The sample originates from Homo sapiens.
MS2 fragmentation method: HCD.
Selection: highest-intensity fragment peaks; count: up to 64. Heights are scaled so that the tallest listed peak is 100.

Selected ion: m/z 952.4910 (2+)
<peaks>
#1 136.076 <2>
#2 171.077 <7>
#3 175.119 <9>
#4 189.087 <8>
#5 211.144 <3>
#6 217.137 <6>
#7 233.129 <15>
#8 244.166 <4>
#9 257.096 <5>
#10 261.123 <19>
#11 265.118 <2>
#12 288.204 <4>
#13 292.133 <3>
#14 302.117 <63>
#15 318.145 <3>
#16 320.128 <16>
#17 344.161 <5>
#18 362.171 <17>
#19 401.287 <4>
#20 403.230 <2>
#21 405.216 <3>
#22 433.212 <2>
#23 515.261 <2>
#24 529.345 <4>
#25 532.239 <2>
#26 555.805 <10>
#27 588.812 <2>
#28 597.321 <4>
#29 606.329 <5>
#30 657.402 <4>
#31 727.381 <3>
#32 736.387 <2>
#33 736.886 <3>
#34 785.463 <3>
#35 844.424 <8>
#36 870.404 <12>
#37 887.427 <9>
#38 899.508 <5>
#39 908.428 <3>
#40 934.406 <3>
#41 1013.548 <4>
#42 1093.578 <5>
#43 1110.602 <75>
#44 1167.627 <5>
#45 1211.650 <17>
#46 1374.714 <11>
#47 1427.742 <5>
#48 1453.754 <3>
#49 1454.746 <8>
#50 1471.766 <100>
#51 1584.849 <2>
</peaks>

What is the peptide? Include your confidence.
* STMLPYTPNNQQQLLR (prob. 0.99)

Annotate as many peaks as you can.
136.076 [immonium Y], 171.077 [b2-H2O], 175.119 [y1], 189.087 [b2], 211.144 [internal LP], 233.129 [internal PY-CO], 261.123 [internal PY], 265.118 [internal YT], 288.204 [y2], 292.133 [a3], 302.117 [b3-H2O], 320.128 [b3], 344.161 [internal PYT-H2O], 362.171 [internal PYT], 401.287 [y3], 405.216 [a4], 433.212 [b4], 529.345 [y4], 555.805 [y9^2], 597.321 [y10-H2O^2], 606.329 [y10^2], 657.402 [y5], 727.381 [y12-H2O^2], 736.387 [y12^2], 736.886 [y12^2 13C], 785.463 [y6], 899.508 [y7], 1013.548 [y8], 1093.578 [y9-NH3], 1110.602 [y9], 1211.650 [y10], 1374.714 [y11], 1453.754 [y12-H2O], 1454.746 [y12-NH3], 1471.766 [y12], 1584.849 [y13]

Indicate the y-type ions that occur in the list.
y1, y2, y3, y4, y5, y6, y7, y8, y9, y10, y11, y12 and y13.